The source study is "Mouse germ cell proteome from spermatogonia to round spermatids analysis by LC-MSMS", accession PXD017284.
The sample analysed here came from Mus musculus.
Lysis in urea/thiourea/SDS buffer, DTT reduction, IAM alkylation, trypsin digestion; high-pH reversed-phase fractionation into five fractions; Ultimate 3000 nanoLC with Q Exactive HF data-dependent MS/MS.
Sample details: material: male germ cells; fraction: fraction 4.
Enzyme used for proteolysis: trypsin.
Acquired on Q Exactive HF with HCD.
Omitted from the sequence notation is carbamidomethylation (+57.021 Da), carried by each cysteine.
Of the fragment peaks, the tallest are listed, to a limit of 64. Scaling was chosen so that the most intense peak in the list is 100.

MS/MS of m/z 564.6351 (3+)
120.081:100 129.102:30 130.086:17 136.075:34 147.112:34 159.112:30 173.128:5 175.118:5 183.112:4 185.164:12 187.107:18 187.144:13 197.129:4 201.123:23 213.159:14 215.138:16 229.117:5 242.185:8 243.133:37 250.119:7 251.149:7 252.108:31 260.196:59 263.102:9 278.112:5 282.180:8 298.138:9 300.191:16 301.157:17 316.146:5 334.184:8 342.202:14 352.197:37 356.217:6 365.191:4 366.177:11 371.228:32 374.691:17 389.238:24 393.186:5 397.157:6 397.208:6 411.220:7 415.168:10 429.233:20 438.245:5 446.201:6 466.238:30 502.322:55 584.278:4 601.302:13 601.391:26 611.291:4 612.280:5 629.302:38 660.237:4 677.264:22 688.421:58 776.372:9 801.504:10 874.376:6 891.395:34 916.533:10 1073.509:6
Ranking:
1. TLHNYFDLSVIELK (prob. 99%)
Elemental formula: C79H122N18O23; Bond coverage: 12 of 13; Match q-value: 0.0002; Organism: Mus musculus; Measured neutral mass: 1690.883 Da; Residues the ladder does not order: T1-L2
Explained peaks:
- y1 +K, 147.112
- y2 +L, 260.196
- y3 +E, 389.238
- y4 +I, 502.322
- y5 +V, 601.391
- y6 +S, 688.421
- y7 +L, 801.504
- y8 +D, 916.533
- b2 +TL, 215.138
- b3 +H, 352.197
- b4 +N, 466.238
- b5 +Y, 629.302
- b6 +F, 776.372
- b7 +D, 891.395
- b7^2+, 446.201
- y1-H2O, 129.102
- y1-NH3, 130.086
- y2-H2O, 242.185
- y3-H2O, 371.228
- b2-H2O, 197.129
- b3-H2O, 334.184
- b5-H2O, 611.291
- b5-NH3, 612.280
- b7-NH3, 874.376
- b9-H2O, 1073.509
- a2, 187.144
- a4, 438.245
- internal SV-CO, 159.112
- internal LS-CO, 173.128
- internal LS-H2O, 183.112
- internal VI-CO, 185.164
- internal SV, 187.107
- internal LS, 201.123
- internal VI, 213.159
- internal DL, 229.117
- internal IE, 243.133
- internal NY-CO, 250.119
- internal LH, 251.149
- internal HN, 252.108
- internal FD, 263.102
- internal NY, 278.112
- internal LSV-H2O, 282.180
- internal LSV, 300.191
- internal VIE, 342.202
- internal IEL, 356.217
- internal LHN, 365.191
- internal HNY, 415.168
- internal SVIE, 429.233
- imm. F, 120.081
- imm. Y, 136.075